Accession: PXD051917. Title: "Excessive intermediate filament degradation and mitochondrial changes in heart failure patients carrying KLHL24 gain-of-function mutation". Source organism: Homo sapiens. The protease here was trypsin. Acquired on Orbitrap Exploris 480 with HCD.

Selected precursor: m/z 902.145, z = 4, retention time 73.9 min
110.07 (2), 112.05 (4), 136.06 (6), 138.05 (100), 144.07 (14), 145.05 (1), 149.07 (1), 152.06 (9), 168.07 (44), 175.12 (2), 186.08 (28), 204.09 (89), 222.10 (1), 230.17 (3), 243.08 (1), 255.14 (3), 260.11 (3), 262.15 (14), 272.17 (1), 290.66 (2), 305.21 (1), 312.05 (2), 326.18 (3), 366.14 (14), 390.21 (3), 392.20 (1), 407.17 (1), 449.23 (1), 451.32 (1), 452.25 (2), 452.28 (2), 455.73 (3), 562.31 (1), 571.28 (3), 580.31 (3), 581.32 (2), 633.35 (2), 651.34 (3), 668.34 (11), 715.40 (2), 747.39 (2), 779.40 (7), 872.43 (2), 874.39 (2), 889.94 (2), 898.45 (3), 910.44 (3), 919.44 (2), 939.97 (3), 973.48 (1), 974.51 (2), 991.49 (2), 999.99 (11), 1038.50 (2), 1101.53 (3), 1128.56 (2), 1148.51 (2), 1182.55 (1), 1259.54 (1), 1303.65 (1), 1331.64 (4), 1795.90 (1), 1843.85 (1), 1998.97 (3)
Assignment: (tmtpro)-FENQTGFPPPDSR, glycosylated (about 1810 Da of glycan, composition uncertain), probability 90%
Ion assignments:
ox HexNAc fragment	138.05
ox HexNAc	204.09
ox HexNAc-2H2O	168.07
ox HexNAc-H2O	186.08
ox HexNAc fragment	144.07
y2	262.15
ox HexHexNAc	366.14
Y1 2+	999.99
y6	668.34
Y1	1998.97
y10	1101.53
Y0 2+	898.45
y5	571.28
y1	175.12
b7	1128.56
b1	452.28
b2	581.32
y8	872.43
cleaved tag	305.21
Y0	1795.90
Y3 2+	1182.55
y9	973.48